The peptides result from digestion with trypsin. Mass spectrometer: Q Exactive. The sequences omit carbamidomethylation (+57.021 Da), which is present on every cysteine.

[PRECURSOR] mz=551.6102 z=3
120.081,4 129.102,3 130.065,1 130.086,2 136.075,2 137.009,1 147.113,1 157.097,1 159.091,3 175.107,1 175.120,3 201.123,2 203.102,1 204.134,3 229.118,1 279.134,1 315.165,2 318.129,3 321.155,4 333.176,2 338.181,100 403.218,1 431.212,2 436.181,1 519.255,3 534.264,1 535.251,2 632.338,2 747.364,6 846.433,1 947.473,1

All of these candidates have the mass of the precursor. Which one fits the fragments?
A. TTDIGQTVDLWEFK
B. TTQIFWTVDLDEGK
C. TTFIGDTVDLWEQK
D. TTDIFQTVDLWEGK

D, that is, TTDIFQTVDLWEGK.

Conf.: confident, 99%
Interpreted peaks:
120.08,F immonium
129.10,y1-H2O
130.09,y1-NH3
147.11,y1
159.09,W immonium
175.11,a2
203.10,b2
204.13,y2
315.17,y3-H2O
318.13,b3
333.18,y3
403.22,a4
431.21,b4
519.26,y4
632.34,y5
747.36,y6
846.43,y7
947.47,y8